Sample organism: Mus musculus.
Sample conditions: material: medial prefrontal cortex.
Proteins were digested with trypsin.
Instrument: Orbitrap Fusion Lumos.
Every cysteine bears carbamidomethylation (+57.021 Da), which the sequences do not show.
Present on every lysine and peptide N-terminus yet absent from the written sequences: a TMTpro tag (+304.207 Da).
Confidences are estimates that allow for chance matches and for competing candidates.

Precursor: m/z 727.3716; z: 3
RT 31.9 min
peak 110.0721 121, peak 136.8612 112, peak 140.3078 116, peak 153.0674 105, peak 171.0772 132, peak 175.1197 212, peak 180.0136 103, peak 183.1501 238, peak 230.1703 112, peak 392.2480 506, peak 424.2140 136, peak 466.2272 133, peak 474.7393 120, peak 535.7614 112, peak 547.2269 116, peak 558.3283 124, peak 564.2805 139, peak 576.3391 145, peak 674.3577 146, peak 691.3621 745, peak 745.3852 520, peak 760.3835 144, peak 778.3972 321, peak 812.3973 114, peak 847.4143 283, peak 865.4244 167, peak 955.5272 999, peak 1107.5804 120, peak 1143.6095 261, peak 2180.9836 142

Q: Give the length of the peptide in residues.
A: 18 residues.

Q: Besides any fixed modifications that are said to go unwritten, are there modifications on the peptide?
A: No modifications to list.

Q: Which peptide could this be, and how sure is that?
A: SPSDSSTASTPIAEQIER, 99%

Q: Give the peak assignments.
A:
| m/z | ion |
|---|---|
| 955.5272 | y8 |
| 691.3621 | b4 |
| 745.3852 | y6 |
| 392.2480 | b1 |
| 778.3972 | b5 |
| 847.4143 | b6-H2O |
| 1143.6095 | y10 |
| 175.1197 | y1 |
| 865.4244 | b6 |
| 674.3577 | y5 |
| 576.3391 | b3 |
| 760.3835 | b5-H2O |
| 558.3283 | b3-H2O |

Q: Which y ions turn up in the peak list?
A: y1, y5, y6, y8 and y10.

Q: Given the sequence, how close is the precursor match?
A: With a calculated m/z of 727.3716, the error comes to 0.0 ppm.

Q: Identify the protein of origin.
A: Drebrin (Dbn1, Q9QXS6), residues 385 to 402.